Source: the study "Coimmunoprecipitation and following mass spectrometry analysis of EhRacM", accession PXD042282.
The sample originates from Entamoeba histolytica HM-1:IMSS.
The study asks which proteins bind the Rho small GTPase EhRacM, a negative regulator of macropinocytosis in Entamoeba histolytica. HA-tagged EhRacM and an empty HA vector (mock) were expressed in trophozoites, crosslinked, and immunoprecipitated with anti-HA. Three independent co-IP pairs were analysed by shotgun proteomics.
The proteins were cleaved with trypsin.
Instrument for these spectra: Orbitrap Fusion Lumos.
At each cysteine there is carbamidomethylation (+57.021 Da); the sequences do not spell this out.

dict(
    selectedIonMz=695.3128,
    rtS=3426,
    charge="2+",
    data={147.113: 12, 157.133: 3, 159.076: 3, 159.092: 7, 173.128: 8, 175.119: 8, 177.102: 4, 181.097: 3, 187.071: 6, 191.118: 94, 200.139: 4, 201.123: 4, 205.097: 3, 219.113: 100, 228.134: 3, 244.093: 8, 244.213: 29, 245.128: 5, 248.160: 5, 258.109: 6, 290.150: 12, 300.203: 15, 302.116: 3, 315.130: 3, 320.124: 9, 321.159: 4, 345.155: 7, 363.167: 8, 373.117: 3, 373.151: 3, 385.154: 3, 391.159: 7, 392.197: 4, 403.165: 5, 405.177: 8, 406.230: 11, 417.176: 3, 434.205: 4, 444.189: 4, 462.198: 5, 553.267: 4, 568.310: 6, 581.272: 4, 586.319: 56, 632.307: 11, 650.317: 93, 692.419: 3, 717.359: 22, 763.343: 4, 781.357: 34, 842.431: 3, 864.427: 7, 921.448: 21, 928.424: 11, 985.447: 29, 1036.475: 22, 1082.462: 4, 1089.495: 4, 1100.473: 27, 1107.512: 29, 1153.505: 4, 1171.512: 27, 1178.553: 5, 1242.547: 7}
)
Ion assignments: 147.11 is y1 +K | 248.16 is y2 +T | 406.23 is y4 +GT | 553.27 is y5 +M[Oxidation] | 650.32 is y6 +P | 781.36 is y7 +M | 928.42 is y8 +F | 985.45 is y9 +G | 1100.47 is y10 +D | 1171.51 is y11 +A | 1242.55 is y12 +A | 219.11 is b2 +FA | 290.15 is b3 +A | 405.18 is b4 +D | 462.20 is b5 +G | 586.32 is y6-CH4SO | 632.31 is y6-H2O | 717.36 is y7-CH4SO | 763.34 is y7-H2O | 864.43 is y8-CH4SO | 921.45 is y9-CH4SO | 1036.48 is y10-CH4SO | 1082.46 is y10-H2O | 1107.51 is y11-CH4SO | 1153.51 is y11-H2O | 1178.55 is y12-CH4SO | 444.19 is b5-H2O | 191.12 is a2 | 434.21 is a5 | 159.08 is int GT | 177.10 is int GF-CO | 187.07 is int AD | 205.10 is int GF | 244.09 is int ADG | 258.11 is int AAD | 302.12 is int PM[Oxidation]G | 315.13 is int AADG | 320.12 is int DGF | 391.16 is int ADGF | 403.17 is int PM[Oxidation]GT
Possible identities:
* FAADGFMPM[Oxidation]GTTK | confident
Mods: oxidation on M9; Elemental formula: C61H92N14O19S2; Calculated monoisotopic mass: 1388.6105 Da; Precursor mass error: +0.4 ppm; Bonds covered: 11 of 12; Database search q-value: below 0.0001; Protein match: pyruvate dehydrogenase (NADP(+)) (EHI_051060, C4LTX6); Organism: Entamoeba histolytica; Precursor neutral mass: 1388.611 Da